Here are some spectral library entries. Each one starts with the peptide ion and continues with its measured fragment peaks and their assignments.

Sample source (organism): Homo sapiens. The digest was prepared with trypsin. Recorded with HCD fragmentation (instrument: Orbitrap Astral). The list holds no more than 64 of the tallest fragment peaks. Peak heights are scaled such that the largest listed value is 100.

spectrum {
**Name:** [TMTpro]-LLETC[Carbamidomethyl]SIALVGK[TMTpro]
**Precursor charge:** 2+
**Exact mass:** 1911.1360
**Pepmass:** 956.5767
# mass | Rel. Int. % | Ion
678.106 | 100 | 
1008.540 | 93 | b6+
418.296 | 73 | b1+
727.519 | 69 | 
1193.952 | 68 | 
1003.866 | 61 | 
230.169 | 60 | 
110.071 | 60 | 
305.213 | 53 | cleaved tag
1200.612 | 46 | 
517.267 | 46 | 
945.503 | 45 | 
508.338 | 45 | y2+
791.529 | 44 | y5+
1192.648 | 44 | b8+
742.910 | 43 | 
1440.536 | 40 | 
381.238 | 39 | 
233.188 | 34 | 
451.322 | 34 | y1+
921.408 | 34 | 
689.338 | 33 | 
915.996 | 32 | 
643.306 | 31 | 
1442.744 | 30 | 
414.286 | 29 | 
1245.169 | 27 | 
339.214 | 27 | 
990.522 | 27 | b6-H2O+
720.491 | 27 | y4+
949.505 | 26 | 
576.250 | 25 | 
438.193 | 25 | 
632.430 | 24 | a3+
1359.746 | 24 | 
845.949 | 24 | 
607.408 | 24 | y3+
1534.788 | 23 | 
344.135 | 23 | 
550.389 | 23 | 
171.063 | 23 | 
1287.722 | 22 | b9-H2O+
660.419 | 22 | b3+
256.164 | 22 | 
1083.602 | 22 | 
927.476 | 21 | 
859.499 | 21 | 
1148.630 | 21 | 
1378.616 | 20 | 
388.284 | 19 | 
801.355 | 19 | 
941.983 | 19 | 
590.279 | 18 | 
764.390 | 18 | 
623.430 | 18 | 
1105.098 | 18 | 
331.122 | 18 | 
393.194 | 17 | 
273.173 | 17 | 
304.235 | 17 | 
949.062 | 17 | 
185.092 | 17 | 
938.484 | 17 | 
407.213 | 16 | 
}
Probability correct: 99%

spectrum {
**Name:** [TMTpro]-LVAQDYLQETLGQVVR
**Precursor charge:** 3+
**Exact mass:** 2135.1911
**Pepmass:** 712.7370
# mass | Rel. Int. % | Ion
136.075 | 100 | imm Y
517.368 | 78 | b2+
831.488 | 62 | b5+
175.119 | 40 | y1+
901.504 | 34 | y8+
772.461 | 31 | y7+
120.080 | 28 | 
418.299 | 28 | b1+
671.418 | 26 | y6+
588.400 | 25 | b3+
1030.568 | 24 | y9+ isotope
558.337 | 20 | y5+
1029.563 | 20 | y9+
823.414 | 20 | 
1085.562 | 19 | 
994.551 | 18 | b6+
226.117 | 18 | 
815.968 | 17 | 
932.010 | 15 | 
780.927 | 14 | 
717.464 | 14 | 
987.244 | 14 | 
557.293 | 13 | 
455.250 | 13 | 
942.483 | 13 | 
923.487 | 13 | 
1000.607 | 12 | 
902.156 | 12 | 
373.255 | 11 | y3+
1012.557 | 11 | y9-NH3+
251.103 | 11 | 
115.086 | 11 | 
581.836 | 11 | 
531.377 | 11 | 
650.323 | 10 | 
355.168 | 10 | 
241.081 | 10 | 
416.247 | 10 | 
901.982 | 10 | 
792.443 | 10 | 
412.212 | 10 | 
633.320 | 9 | 
1011.553 | 9 | y9-H2O+
230.172 | 9 | 
908.399 | 9 | 
110.071 | 9 | 
436.238 | 9 | 
200.102 | 9 | int. AQ
322.138 | 8 | 
390.301 | 8 | a1+
242.149 | 8 | int. LQ
258.108 | 8 | int. QE
706.351 | 8 | 
716.467 | 8 | b4+
1313.625 | 8 | 
408.225 | 8 | 
1079.092 | 8 | 
1039.556 | 8 | 
209.101 | 8 | 
354.704 | 8 | 
494.248 | 8 | 
1142.662 | 7 | y10+
186.087 | 7 | int. GQ
244.091 | 7 | int. QD
}
Probability correct: 99%

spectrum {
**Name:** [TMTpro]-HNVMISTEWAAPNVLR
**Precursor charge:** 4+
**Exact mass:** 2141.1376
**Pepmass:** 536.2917
# mass | Rel. Int. % | Ion
598.364 | 100 | y5+
159.091 | 74 | imm W
328.195 | 64 | b3++
393.714 | 60 | b4++
450.257 | 47 | b5++
286.164 | 36 | 
314.197 | 33 | 
669.402 | 30 | y6+
278.661 | 30 | b2++
299.685 | 26 | y5++
786.422 | 24 | b4+
484.767 | 22 | b6-H2O++
740.439 | 19 | y7+
538.353 | 19 | 
599.811 | 18 | b8-H2O++
175.118 | 16 | y1+
526.286 | 15 | 
655.384 | 15 | b3+
501.313 | 15 | y4+
451.318 | 14 | 
931.476 | 14 | 
120.080 | 12 | 
442.271 | 12 | b1+
556.315 | 9 | b2+
212.103 | 9 | int. PN
327.695 | 8 | 
379.718 | 8 | 
187.086 | 8 | 
899.504 | 8 | b5+
311.170 | 8 | int. PNV
387.270 | 7 | y3+
493.771 | 7 | b6++
701.860 | 6 | b9++
278.161 | 6 | 
904.988 | 6 | 
608.818 | 6 | b8++
115.086 | 6 | 
291.174 | 5 | y5-NH3++
288.206 | 5 | 
474.519 | 5 | 
449.762 | 5 | 
571.321 | 5 | 
441.268 | 4 | 
718.067 | 4 | 
294.677 | 4 | 
271.177 | 4 | y2-NH3+
432.224 | 4 | 
488.255 | 4 | 
926.530 | 4 | 
201.123 | 4 | int. IS
931.247 | 4 | 
525.787 | 4 | 
245.131 | 4 | int. MI
300.117 | 4 | 
566.331 | 4 | 
691.050 | 4 | 
170.059 | 3 | 
518.301 | 3 | 
548.374 | 3 | 
266.149 | 3 | 
258.122 | 3 | int. WA
637.326 | 3 | 
125.070 | 3 | 
160.089 | 3 | 
}
Probability correct: 99%